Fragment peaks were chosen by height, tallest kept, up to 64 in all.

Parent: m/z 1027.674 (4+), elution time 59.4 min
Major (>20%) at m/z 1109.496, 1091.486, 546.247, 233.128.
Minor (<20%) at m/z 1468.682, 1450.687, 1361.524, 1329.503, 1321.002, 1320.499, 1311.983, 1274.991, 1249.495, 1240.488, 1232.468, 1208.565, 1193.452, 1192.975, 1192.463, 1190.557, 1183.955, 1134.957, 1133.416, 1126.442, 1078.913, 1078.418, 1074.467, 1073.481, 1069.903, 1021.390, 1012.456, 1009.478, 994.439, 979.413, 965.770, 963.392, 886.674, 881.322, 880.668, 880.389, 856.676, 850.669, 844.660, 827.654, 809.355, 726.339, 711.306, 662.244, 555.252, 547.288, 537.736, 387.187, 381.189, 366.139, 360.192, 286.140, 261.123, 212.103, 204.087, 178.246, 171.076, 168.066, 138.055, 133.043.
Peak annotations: nothing assigned
Proposed peptides: no reliable match
Measured neutral mass: 4106.667 Da

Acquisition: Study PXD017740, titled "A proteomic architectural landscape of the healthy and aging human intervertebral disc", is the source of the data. Taxonomy: Homo sapiens. Peptides were produced with trypsin as the protease. Instrument: Orbitrap Fusion Lumos, HCD.